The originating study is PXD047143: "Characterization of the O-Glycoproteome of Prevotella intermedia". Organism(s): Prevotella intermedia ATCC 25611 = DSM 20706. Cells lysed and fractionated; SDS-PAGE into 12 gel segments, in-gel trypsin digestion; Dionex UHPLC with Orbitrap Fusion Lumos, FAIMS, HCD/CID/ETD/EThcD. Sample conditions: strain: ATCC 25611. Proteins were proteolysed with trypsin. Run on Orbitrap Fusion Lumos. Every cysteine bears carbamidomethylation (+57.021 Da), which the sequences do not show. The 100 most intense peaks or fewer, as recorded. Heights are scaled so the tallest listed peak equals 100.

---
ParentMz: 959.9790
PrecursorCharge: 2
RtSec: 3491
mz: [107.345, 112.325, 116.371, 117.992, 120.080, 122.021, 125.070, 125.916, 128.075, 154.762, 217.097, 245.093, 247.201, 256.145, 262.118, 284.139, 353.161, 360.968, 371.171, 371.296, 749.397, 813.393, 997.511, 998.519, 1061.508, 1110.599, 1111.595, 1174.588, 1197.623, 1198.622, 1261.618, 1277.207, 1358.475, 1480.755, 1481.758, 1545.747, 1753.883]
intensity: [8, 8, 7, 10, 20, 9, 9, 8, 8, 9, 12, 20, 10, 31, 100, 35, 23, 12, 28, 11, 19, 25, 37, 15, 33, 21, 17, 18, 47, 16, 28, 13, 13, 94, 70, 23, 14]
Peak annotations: {"262.118": "b2", "1480.755": "y13-CH4SO", "1481.758": "y13-CH4SO M+1", "1197.623": "y11-CH4SO", "997.511": "y9-CH4SO", "1061.508": "y9", "1261.618": "y11", "371.171": "int. PWS", "813.393": "y7", "353.161": "int. PWS-H2O", "1110.599": "y10-CH4SO", "245.093": "b2-NH3", "120.080": "Imm-F", "749.397": "y7-CH4SO", "1174.588": "y10", "1111.595": "y10-CH4SO M+1", "1198.622": "y11-CH4SO M+1", "998.519": "y9-CH4SO M+1", "1753.883": "y15-H2O"}
Interpretation: FNIPWSLTFGYGITM[+15.9949]R (prob. 0.90)
Elemental formula: C91H131N21O23S
Calculated monoisotopic mass: 1917.9447 Da
Matched intensity: 73%
Backbone bonds with an ion: 5 of 15
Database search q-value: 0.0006
Residues whose order the peaks leave open: F1-N2, I3-W5, T8-F9, G10-R16